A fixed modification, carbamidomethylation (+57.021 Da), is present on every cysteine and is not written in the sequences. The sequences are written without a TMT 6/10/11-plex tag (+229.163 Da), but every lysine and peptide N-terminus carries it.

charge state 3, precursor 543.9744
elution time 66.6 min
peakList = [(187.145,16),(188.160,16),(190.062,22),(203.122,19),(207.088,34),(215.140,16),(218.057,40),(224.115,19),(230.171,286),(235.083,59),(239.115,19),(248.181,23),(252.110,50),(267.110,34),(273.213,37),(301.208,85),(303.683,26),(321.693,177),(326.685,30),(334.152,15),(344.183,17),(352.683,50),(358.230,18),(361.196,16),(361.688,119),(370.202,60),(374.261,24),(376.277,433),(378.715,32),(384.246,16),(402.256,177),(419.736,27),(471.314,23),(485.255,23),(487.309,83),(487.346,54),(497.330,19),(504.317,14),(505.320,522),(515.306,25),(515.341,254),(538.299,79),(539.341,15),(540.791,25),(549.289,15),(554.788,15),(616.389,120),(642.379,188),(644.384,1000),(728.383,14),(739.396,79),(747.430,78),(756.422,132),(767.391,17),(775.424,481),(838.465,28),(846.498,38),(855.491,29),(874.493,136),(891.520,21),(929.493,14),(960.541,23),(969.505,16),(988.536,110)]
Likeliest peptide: ATLEMVNHEK [very high]
Molecular formula: C65[13C]8H122N16[15N]2O21S | Share of listed intensity explained: 89% | Backbone bonds with an ion: 9 of 9 | Protein: Neurofilament medium polypeptide (Nefm, P08553) | Location: 157-166 | Stretches of unproven order: none
Annotation: {"y_1": 376.277, "y_2": 505.320, "y_3": 642.379, "y_3++": 321.693, "y_4": 756.422, "y_4++": 378.715, "y_5": 855.491, "b_1": 301.208, "b_2": 402.256, "b_3": 515.341, "b_4": 644.384, "b_5": 775.424, "b_6": 874.493, "b_7": 988.536, "y_2-H2O": 487.309, "y_4-NH3": 739.396, "y_4-NH3++": 370.202, "y_5-NH3": 838.465, "y_5-NH3++": 419.736, "y_6-NH3": 969.505, "y_6-NH3++": 485.255, "y_7-H2O++": 549.289, "b_2-H2O": 384.246, "b_3-H2O": 497.330, "b_8-NH3++": 554.788, "a_1": 273.213, "a_2": 374.261, "a_3": 487.346, "a_4": 616.389, "a_5": 747.430, "a_6": 846.498, "a_7": 960.541, "p-NH3+++": 538.299, "int. TL-CO": 187.145, "int. TL": 215.140, "int. NH-CO": 224.115, "int. HE-CO": 239.115, "int. NH": 252.110, "int. HE": 267.110, "int. TLE": 344.183, "cleaved tag": 230.171}

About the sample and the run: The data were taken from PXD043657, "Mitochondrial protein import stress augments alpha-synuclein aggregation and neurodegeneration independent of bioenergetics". The sample material stems from Mus musculus. For digestion, trypsin was used. MS instrument: Orbitrap Fusion Lumos.